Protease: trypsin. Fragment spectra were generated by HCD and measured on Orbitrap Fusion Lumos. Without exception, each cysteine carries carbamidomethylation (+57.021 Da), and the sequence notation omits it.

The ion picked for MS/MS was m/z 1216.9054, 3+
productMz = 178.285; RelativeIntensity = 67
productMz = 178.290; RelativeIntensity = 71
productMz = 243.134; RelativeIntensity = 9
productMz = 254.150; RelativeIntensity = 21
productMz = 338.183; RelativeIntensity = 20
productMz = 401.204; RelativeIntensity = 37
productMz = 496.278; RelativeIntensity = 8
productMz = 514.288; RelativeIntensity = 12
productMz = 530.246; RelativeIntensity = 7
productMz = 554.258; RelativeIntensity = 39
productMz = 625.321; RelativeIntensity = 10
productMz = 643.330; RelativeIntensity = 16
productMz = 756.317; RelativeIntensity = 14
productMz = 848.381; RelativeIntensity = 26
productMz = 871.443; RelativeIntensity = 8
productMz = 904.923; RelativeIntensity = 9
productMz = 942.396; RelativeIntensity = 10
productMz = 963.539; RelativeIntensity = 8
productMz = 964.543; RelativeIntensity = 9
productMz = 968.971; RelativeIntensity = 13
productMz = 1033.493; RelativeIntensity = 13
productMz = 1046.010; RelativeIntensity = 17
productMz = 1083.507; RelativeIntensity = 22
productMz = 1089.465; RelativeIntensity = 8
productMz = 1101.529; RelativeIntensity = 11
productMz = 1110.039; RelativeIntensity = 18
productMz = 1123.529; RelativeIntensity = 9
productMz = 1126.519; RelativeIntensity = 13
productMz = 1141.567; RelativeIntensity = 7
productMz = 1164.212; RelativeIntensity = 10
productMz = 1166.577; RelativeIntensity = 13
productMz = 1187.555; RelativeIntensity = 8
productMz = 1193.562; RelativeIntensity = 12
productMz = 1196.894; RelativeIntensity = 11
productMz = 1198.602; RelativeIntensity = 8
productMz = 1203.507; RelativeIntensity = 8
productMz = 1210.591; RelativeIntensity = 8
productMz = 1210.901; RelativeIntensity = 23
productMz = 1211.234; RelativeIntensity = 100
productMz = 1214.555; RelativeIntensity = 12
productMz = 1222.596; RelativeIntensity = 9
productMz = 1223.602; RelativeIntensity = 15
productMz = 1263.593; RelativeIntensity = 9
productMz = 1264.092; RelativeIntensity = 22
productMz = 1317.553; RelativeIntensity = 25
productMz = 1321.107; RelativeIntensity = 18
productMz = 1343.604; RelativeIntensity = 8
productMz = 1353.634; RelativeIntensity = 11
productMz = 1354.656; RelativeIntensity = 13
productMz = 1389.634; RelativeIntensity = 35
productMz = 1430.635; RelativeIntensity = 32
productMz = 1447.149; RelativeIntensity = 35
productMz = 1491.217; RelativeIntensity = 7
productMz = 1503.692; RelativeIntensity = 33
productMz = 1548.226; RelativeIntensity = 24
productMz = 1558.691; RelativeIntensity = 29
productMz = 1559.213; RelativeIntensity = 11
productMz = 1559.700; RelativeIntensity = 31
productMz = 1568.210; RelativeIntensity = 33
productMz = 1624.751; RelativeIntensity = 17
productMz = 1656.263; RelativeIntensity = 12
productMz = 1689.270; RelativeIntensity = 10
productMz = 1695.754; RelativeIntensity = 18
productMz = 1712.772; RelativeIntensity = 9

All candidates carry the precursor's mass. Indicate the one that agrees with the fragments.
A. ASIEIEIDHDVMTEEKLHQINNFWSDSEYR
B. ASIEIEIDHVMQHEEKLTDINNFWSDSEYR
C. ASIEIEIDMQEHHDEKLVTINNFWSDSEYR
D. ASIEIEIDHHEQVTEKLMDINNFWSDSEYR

A - ASIEIEIDHDVMTEEKLHQINNFWSDSEYR.

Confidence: near certain, 99%
Labelled peaks:
1211.23  precursor-NH3^3
554.26  y4
401.20  b4
1389.63  y22^2
1447.15  y23^2
1503.69  y24^2
1568.21  y25^2
1430.64  y11
1559.70  y25-NH3^2
1558.69  y12
848.38  y13^2
1317.55  y10
1548.23  b26^2
1210.90  precursor-H2O^3
1264.09  y20^2 isotope
254.15  b3-H2O
338.18  y2
1110.04  b19^2
1321.11  y21^2
1695.75  y13
1624.75  y26^2
1046.01  b18^2
643.33  b6
1223.60  b21^2
756.32  y6
1126.52  y27^3
1166.58  b20^2
1033.49  y16^2
968.97  y15^2
514.29  b5
1656.26  b28^2
1101.53  b19-NH3^2
1353.63  b12
1559.21  y25-H2O^2
1689.27  y27^2
625.32  b6-H2O
942.40  y7
1164.21  y28^3
1222.60  b11
243.13  int. IE
1712.77  b15
1123.53  b10
1263.59  y20^2
904.92  y14^2
1203.51  y9
1089.47  y8
496.28  b5-H2O
871.44  b8